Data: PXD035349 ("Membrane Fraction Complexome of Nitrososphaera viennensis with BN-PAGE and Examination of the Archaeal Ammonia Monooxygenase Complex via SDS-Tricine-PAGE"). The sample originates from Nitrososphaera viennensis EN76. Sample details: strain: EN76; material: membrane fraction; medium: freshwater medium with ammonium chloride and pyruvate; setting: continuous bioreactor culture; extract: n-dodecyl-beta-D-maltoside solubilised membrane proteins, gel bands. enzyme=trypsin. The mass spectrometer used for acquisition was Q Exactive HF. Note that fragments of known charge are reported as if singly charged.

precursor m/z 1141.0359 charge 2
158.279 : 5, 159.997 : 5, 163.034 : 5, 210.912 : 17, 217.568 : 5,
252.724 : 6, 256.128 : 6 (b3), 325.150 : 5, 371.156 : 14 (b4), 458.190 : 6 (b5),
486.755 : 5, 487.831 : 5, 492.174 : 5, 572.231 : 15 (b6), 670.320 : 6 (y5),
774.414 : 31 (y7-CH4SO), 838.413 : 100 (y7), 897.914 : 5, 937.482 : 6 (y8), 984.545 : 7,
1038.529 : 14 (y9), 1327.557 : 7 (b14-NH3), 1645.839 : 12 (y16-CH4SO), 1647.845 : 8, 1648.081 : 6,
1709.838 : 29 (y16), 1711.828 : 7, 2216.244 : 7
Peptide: PSADSNPGSTDTITVPAFQM[+15.9949]TK
Estimated confidence: high, 90%
Other contenders: -
Formula: C96H153N25O37S; Calculated monoisotopic mass: 2280.0580 Da; Error: -0.3 ppm; Bonds covered: 8 of 21; From protein: Uncharacterized protein (NVIE_016740, A0A060HS03); Residues: 625-646; Protein's organism: Nitrososphaera viennensis; Neutral mass: 2280.057 Da; Stretches of unproven order: P1-A3, P7-I13, P16-A17, F18-K22